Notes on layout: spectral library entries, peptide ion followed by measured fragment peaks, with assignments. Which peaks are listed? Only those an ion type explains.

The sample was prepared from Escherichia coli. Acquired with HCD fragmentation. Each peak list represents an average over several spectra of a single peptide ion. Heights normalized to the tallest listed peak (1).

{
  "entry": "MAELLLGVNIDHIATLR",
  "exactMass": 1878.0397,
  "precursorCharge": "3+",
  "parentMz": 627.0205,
  "mass": [175.090, 175.119, 203.085, 271.138, 314.171, 332.127, 460.287, 573.372, 710.431, 825.458, 1052.581],
  "rel": [0.901, 0.439, 1.000, 0.228, 0.423, 0.968, 0.504, 0.238, 0.714, 0.665, 0.319],
  "ion": ["a2+", "y1+", "b2+", "GVN internal", "AEL internal", "b3+", "y4+", "y5+", "y6+", "y7+", "y9+"]
}
Assignment confidence: almost certain, 99%

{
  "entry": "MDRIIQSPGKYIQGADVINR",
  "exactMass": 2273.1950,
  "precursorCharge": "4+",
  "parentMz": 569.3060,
  "mass": [175.120, 186.125, 272.137, 283.179, 286.142, 289.164, 402.250, 403.180, 501.319, 516.264, 601.353, 616.346, 629.349, 636.330, 645.337, 687.384, 701.885, 715.895, 744.406, 757.408, 759.413, 816.445, 826.429, 844.441, 855.439, 872.465, 985.548],
  "rel": [0.521, 0.186, 0.190, 0.264, 0.159, 0.300, 0.913, 0.240, 0.649, 0.323, 0.154, 1.000, 0.559, 0.185, 0.222, 0.280, 0.117, 0.358, 0.958, 0.457, 0.211, 0.186, 0.119, 0.414, 0.196, 0.298, 0.273],
  "ion": ["y1+", "GK internal", "y2-NH3+", "PGK internal", "ADV internal", "y2+", "y3+", "b3+", "y4+", "b4+", "a5+", "y5+", "b5+", "b11-H2O++", "b11++", "y6+", "b12++", "y13++", "y7+", "b6+", "y14++", "a7+", "b7-H2O+", "b7+", "y8-NH3+", "y8+", "y9+"]
}
Assignment confidence: almost certain, 99%

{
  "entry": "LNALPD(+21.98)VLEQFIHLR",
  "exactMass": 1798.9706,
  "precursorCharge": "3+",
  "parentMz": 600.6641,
  "mass": [101.071, 102.055, 110.071, 120.081, 158.092, 175.119, 186.087, 200.139, 211.107, 213.136, 228.134, 271.177, 288.203, 299.172, 398.225, 408.236, 425.263, 538.346, 637.826, 646.310, 685.414, 685.865, 694.867, 751.414, 778.422, 786.924, 796.446, 813.473, 830.468, 835.435, 843.950, 858.460, 924.513, 942.520, 987.505],
  "rel": [0.148, 0.173, 0.446, 0.568, 0.238, 1.000, 0.172, 0.135, 0.198, 0.171, 0.854, 0.087, 0.576, 0.451, 0.098, 0.221, 0.625, 0.493, 0.122, 0.373, 0.466, 0.106, 0.607, 0.076, 0.083, 0.233, 0.248, 0.272, 0.103, 0.093, 0.256, 0.112, 0.106, 0.155, 0.111],
  "ion": ["imm(Q)", "imm(E)", "imm(H)", "imm(F)", "y1-NH3+", "y1+", "NA internal", "a2+", "b2-NH3+", "y3++", "b2+", "a3+", "y2+", "b3+", "FIH internal", "y3-NH3+", "y3+", "y4+", "y10-NH3++", "b6+", "y5+", "y11-H2O++", "y11++", "y12++", "y13-NH3++", "y13++", "y6-NH3+", "y6+", "a8+", "y14-NH3++", "y14++", "b8+", "y7-H2O+", "y7+", "b9+"]
}
Assignment confidence: almost certain, 99%